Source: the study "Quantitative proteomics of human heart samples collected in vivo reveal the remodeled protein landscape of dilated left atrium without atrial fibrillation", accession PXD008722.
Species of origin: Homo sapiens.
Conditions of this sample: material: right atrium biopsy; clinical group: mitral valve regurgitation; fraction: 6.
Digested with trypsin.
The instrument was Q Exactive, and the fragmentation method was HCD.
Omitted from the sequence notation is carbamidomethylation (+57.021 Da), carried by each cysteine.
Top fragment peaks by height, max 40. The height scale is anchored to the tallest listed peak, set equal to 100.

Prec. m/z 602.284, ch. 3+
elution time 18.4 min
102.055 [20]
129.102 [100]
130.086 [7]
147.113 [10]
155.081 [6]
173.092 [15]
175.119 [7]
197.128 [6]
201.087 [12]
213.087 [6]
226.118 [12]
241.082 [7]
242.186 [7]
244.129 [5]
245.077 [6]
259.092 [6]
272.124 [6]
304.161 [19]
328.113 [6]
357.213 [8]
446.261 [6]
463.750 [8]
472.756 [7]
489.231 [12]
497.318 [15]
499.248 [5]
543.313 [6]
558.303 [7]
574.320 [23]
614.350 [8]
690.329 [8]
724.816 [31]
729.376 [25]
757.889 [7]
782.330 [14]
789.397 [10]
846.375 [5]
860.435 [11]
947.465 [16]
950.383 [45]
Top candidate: IKDPDASKPEDW(kyn)DER
How sure: 35%
Measured neutral mass: 1803.830 Da
Peak assignments: 950.383 -> y(7); 724.816 -> y(12)^2; 102.055 -> immonium E; 304.161 -> y(2); 782.330 -> y(13)^2; 357.213 -> b(3); 175.119 -> y(1); 242.186 -> b(2); 328.113 -> int DPD; 846.375 -> y(14)^2; 499.248 -> int PDASK